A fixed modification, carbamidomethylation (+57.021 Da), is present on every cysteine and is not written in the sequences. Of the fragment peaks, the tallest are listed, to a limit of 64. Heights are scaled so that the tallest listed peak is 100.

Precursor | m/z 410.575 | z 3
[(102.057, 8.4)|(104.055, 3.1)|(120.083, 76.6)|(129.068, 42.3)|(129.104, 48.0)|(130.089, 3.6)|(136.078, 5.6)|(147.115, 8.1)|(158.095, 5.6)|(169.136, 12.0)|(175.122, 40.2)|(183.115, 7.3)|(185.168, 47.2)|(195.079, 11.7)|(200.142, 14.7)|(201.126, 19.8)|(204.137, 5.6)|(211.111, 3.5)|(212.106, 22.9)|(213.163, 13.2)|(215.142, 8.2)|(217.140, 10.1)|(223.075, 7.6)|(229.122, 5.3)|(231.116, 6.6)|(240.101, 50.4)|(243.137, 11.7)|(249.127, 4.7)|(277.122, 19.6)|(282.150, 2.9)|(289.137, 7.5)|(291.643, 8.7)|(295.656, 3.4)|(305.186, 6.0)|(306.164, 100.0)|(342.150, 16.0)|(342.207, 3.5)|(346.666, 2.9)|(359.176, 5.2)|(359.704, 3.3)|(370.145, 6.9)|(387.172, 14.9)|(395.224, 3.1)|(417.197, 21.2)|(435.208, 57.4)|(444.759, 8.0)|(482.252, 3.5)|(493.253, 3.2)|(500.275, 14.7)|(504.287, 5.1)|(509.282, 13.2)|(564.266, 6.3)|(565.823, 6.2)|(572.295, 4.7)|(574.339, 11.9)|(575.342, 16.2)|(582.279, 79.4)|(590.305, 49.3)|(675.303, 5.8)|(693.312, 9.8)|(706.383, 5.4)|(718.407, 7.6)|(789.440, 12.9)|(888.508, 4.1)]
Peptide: VLEVAKPGMTGK [very strong, 99%]
Elemental formula: C54H96N14O16S
Calculated mass: 1228.6849 Da
Explained intensity: 28%
Backbone bonds with an ion: 10 of 11
Measured neutral mass: 1228.703 Da
Residues whose order the peaks leave open: G8-M9
Assigned peaks:
y1 147.115
y2 204.137
y3 305.186
y5 493.253
y6 590.305
y6++ 295.656
y7 718.407
y7++ 359.704
y8 789.440
y8++ 395.224
y9 888.508
y9++ 444.759
y10++ 509.282
y11++ 565.823
b2 213.163
b3 342.207
y1-H2O 129.104
y1-NH3 130.089
y6-H2O 572.295
y10-H2O++ 500.275
a2 185.168
internal PGMT 387.172
E immonium 102.057
M immonium 104.055

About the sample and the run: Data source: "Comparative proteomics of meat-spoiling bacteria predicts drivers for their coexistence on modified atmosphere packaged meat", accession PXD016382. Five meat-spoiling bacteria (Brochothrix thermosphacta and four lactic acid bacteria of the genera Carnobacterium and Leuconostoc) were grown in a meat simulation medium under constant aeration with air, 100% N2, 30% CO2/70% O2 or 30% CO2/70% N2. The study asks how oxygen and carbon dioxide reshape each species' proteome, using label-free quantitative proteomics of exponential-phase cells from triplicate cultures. Sample conditions: material: bacterial cells; medium: meat simulation medium; time: exponential growth phase. The digestion used trypsin. How were the spectra acquired? On Q Exactive HF-X, using HCD.